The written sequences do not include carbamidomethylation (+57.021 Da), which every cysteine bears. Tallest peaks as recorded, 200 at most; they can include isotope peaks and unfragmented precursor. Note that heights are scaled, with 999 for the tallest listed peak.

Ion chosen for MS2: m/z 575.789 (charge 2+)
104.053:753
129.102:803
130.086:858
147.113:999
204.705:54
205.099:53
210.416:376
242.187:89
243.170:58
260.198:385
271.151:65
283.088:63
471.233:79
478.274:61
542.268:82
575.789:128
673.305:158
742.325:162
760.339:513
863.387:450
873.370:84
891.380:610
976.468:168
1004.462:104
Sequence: NRAEAMSMLK
Confidence: firm
PTMs: none
Molecular formula: C46H83N15O15S2
Calculated monoisotopic mass: 1149.5634 Da
Matched intensity: 92%
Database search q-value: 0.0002
Residues the ladder does not order: N1-R2, A3-E4
Identified fragments: 104.05 = immonium M | 129.10 = y1-H2O | 130.09 = y1-NH3 | 147.11 = y1 | 242.19 = y2-H2O | 243.17 = y2-NH3 | 260.20 = y2 | 271.15 = b2 | 471.23 = b4 | 478.27 = y4 | 542.27 = b5 | 575.79 = parent^2 | 673.31 = b6 | 742.33 = b7-H2O | 760.34 = b7 | 863.39 = a8 | 873.37 = b8-H2O | 891.38 = b8 | 976.47 = a9 | 1004.46 = b9

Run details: Sample organism: Cupriavidus necator H16. Sample details: strain: Re2058/pCB113 (derived from H16); material: promoter pull-down eluate from crude protein extract; medium: mineral salts medium with canola oil and urea; treatment: promoter DNA pull-down. Protease for the digest: trypsin. What were the spectra measured on? Q Exactive HF. These are deconvoluted peaks, so an ion of higher charge, the precursor included, can appear at its 1+ m/z.